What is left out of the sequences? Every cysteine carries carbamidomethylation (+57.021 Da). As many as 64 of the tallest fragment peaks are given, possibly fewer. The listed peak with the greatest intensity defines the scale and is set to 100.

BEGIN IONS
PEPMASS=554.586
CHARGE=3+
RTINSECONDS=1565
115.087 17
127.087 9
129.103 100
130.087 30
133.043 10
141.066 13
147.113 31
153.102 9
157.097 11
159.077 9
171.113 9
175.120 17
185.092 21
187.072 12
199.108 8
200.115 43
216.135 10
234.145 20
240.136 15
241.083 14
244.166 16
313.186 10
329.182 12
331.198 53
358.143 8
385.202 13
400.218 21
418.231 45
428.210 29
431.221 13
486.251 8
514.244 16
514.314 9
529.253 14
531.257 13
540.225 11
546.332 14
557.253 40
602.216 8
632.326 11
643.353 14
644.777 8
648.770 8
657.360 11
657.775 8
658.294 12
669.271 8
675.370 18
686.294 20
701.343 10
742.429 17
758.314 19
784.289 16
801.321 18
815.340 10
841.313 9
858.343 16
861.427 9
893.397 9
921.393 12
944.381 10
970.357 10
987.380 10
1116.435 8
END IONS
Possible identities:
#1 [Carbamyl]-RPMEEDGEEKSPSK	very strong, 99%
Calculated monoisotopic mass: 1660.7363 Da; Protein match: Interleukin enhancer-binding factor 3 (ILF3, Q12906); Residues: 372-385; Taxon: Homo sapiens; Precursor neutral mass: 1660.736 Da
Matched peaks: y1+ 147.113 | y2+ 234.145 | y3+ 331.198 | y4+ 418.231 | y5+ 546.332 | y6+ 675.370 | y8+ 861.427 | y8++ 431.221 | b1+ 200.115 | b3+ 428.210 | b4+ 557.253 | b5+ 686.294 | b6+ 801.321 | b7+ 858.343 | b8+ 987.380 | b9+ 1116.435 | y1-H2O+ 129.103 | y1-NH3+ 130.087 | y2-H2O+ 216.135 | y3-H2O+ 313.186 | y3-H2O++ 157.097 | y6-H2O+ 657.360 | y6-H2O++ 329.182 | b4-NH3+ 540.225 | b5-NH3+ 669.271 | b6-NH3+ 784.289 | b7-NH3+ 841.313 | b8-NH3+ 970.357 | b11-NH3++ 657.775 | a3+ 400.218 | a4+ 529.253 | int GE-CO 159.077 | int SP 185.092 | int GE 187.072 | int PME 358.143 | int PMEED 602.216

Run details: The sample under study is from Homo sapiens. Experimental condition: method: shotgun proteomics, Q Exactive. The digest was prepared with trypsin. Fragment ions were generated by HCD.